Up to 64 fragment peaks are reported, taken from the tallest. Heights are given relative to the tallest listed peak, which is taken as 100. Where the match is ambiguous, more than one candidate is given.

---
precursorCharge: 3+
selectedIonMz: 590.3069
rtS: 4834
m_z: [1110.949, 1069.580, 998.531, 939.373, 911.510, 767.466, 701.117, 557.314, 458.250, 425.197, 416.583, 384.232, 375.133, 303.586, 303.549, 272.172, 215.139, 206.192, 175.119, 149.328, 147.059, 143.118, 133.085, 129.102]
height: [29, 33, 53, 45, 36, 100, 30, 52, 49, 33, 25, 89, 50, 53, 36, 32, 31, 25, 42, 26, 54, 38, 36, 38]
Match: [+42.0106]-ALC[+71.0371]EAVASGSPLVWPR, probability 99%
Calculated monoisotopic mass: 1767.8978 Da | Precursor mass error: +0.6 ppm | Intensity explained: 52% | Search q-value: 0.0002
Peak labels:
m/z 175.119: y1
m/z 272.172: y2
m/z 375.133: int C[+71.0371]EA
m/z 384.232: y6^2
m/z 458.250: y3
m/z 557.314: y4
m/z 767.466: y6
m/z 911.510: y8
m/z 998.531: y9
m/z 1069.580: y10

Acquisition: The specimen is from Bos taurus. The sample: strain: German Holstein; material: kidney cortex and medulla; medium: total mixed ration, 15% crude protein. Protease used: trypsin. What were the spectra measured on? Q Exactive HF.